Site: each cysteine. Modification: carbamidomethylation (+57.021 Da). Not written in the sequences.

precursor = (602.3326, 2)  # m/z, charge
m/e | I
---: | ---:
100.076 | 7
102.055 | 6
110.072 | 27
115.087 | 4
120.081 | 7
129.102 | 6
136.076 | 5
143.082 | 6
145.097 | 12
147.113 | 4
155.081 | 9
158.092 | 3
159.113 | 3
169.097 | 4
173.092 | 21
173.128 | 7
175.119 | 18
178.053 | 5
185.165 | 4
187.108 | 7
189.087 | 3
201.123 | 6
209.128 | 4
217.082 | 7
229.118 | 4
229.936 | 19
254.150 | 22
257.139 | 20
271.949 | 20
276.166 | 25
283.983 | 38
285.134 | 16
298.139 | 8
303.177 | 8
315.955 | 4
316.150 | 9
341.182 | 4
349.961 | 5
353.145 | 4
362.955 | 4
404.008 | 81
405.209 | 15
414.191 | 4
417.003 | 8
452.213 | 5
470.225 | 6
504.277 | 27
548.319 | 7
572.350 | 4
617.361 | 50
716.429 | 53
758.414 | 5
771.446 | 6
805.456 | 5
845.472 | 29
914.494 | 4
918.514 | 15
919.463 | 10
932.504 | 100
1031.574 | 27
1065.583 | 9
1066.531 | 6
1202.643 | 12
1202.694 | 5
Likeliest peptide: ATVSEVLVETR (prob. 0.99)
Mods: none
Monoisotopic mass: 1202.6507 Da
Protein match: Uncharacterized protein LOC104236209 (LOC104236209, A0A1U7XPH9)
Residues: 269-279
Precursor neutral mass: 1202.651 Da
Order taken from the database: A1-T2
Identified fragments: imm E = 102.055, a2 = 145.097, b2-H2O = 155.081, y1-NH3 = 158.092, internal VS-CO = 159.113, internal VS-H2O = 169.097, b2 = 173.092, internal TV-CO = 173.128, y1 = 175.119, internal VS = 187.108, internal SE-CO = 189.087, internal TV = 201.123, internal SE = 217.082, internal EV = 229.118, b3-H2O = 254.150, y2 = 276.166, internal VSE-H2O = 298.139, internal VSE = 316.150, b4-H2O = 341.182, y3 = 405.209, b5-H2O = 470.225, y4 = 504.277, y5 = 617.361, y6 = 716.429, y7 = 845.472, y8-H2O = 914.494, y8 = 932.504, y9 = 1031.574

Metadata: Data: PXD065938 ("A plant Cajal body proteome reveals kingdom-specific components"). The sample is from Nicotiana benthamiana. Recorded for this sample: material: leaf; extract: streptavidin-enriched biotinylated proteins; treatment: biotin labelling; method: Q Exactive HF, top7; pooled peak list. The protease used was trypsin. Processing: isotope clusters collapsed and converted to charge 1; other peaks left as measured.